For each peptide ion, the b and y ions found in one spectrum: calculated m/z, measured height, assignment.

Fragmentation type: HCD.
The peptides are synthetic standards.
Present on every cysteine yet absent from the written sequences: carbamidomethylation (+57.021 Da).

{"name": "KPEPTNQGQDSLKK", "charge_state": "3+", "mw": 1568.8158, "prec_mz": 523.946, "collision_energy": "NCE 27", "ms2": [[147.113, 16, "y1"], [226.155, 17, "b2"], [238.166, 6, "y4(2+)"], [275.208, 7, "y2"], [277.153, 2, "b5(2+)"], [295.679, 3, "y5(2+)"], [334.174, 12, "b6(2+)"], [355.198, 19, "b3"], [359.708, 4, "y6(2+)"], [388.219, 15, "y7(2+)"], [388.292, 2, "y3"], [398.203, 13, "b7(2+)"], [426.714, 14, "b8(2+)"], [452.248, 12, "y8(2+)"], [452.250, 12, "b4"], [475.324, 14, "y4"], [490.743, 4, "b9(2+)"], [509.270, 10, "y9(2+)"], [548.257, 4, "b10(2+)"], [553.298, 22, "b5"], [559.794, 2, "y10(2+)"], [590.351, 34, "y5"], [591.773, 4, "b11(2+)"], [608.320, 46, "y11(2+)"], [648.315, 1, "b12(2+)"], [667.341, 34, "b6"], [672.841, 12, "y12(2+)"], [712.362, 7, "b13(2+)"], [718.409, 21, "y6"], [721.368, 100, "y13(2+)"], [775.431, 65, "y7"], [795.400, 7, "b7"], [852.421, 6, "b8"], [903.489, 5, "y8"], [1017.532, 2, "y9"], [1095.506, 2, "b10"], [1215.633, 4, "y11"], [1295.623, 5, "b12"]]}

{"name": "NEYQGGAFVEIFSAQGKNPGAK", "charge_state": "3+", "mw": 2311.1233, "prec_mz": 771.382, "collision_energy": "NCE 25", "ms2": [[147.113, 11, "y1"], [244.093, 40, "b2"], [372.224, 9, "y4"], [407.156, 19, "b3"], [486.267, 8, "y5"], [535.215, 4, "b4"], [673.857, 4, "y13(2+)"], [723.391, 5, "y14(2+)"], [796.925, 14, "y15(2+)"], [799.442, 4, "y8"], [832.444, 8, "y16(2+)"], [860.954, 13, "y17(2+)"], [870.479, 5, "y9"], [889.465, 100, "y18(2+)"], [953.495, 47, "y19(2+)"], [957.511, 12, "y10"], [970.961, 8, "b18(2+)"], [1035.026, 76, "y20(2+)"], [1099.547, 6, "y21(2+)"], [1104.580, 14, "y11"], [1346.706, 4, "y13"], [1445.775, 4, "y14"]]}

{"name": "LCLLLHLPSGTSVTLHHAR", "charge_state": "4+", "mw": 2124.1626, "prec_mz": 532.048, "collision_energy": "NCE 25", "ms2": [[175.119, 5, "y1"], [260.641, 4, "y4(2+)"], [274.122, 31, "b2"], [375.720, 35, "b6(2+)"], [383.215, 6, "y3"], [387.206, 7, "b3"], [421.558, 26, "y12(3+)"], [432.262, 11, "b7(2+)"], [500.290, 5, "b4"], [504.939, 10, "y14(3+)"], [520.274, 10, "y4"], [542.634, 12, "y15(3+)"], [580.329, 17, "y16(3+)"], [583.307, 16, "y11(2+)"], [618.023, 93, "y17(3+)"], [627.345, 5, "b17(3+)"], [631.834, 100, "y12(2+)"], [633.358, 6, "y5"], [671.367, 52, "y18(3+)"], [688.376, 20, "y13(2+)"], [734.406, 7, "y6"], [750.433, 17, "b6"], [756.905, 8, "y14(2+)"], [863.517, 5, "b7"]]}

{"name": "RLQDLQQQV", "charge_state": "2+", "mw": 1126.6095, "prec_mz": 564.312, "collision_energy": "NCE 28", "ms2": [[118.086, 4, "y1"], [246.145, 16, "y2"], [270.192, 4, "b2"], [313.685, 11, "b5(2+)"], [374.203, 5, "y3"], [377.714, 16, "b6(2+)"], [398.251, 17, "b3"], [441.743, 16, "b7(2+)"], [502.262, 1, "y4"], [505.773, 14, "b8(2+)"], [513.278, 35, "b4"], [626.362, 65, "b5"], [754.421, 100, "b6"], [882.479, 58, "b7"], [1010.538, 8, "b8"]]}

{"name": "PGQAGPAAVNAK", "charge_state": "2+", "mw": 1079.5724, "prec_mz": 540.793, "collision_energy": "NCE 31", "ms2": [[147.113, 13, "y1"], [155.081, 17, "b2"], [218.150, 13, "y2"], [283.140, 88, "b3"], [287.171, 1, "y6(2+)"], [332.193, 24, "y3"], [335.698, 5, "y7(2+)"], [354.177, 48, "b4"], [364.208, 5, "y8(2+)"], [411.199, 16, "b5"], [431.261, 18, "y4"], [463.756, 9, "y10(2+)"], [492.267, 2, "y11(2+)"], [502.298, 15, "y5"], [508.251, 5, "b6"], [573.336, 5, "y6"], [579.289, 5, "b7"], [650.326, 10, "b8"], [670.388, 60, "y7"], [727.410, 100, "y8"], [749.394, 9, "b9"], [798.447, 74, "y9"], [863.437, 5, "b10"], [926.505, 9, "y10"], [934.474, 3, "b11"], [983.527, 41, "y11"]]}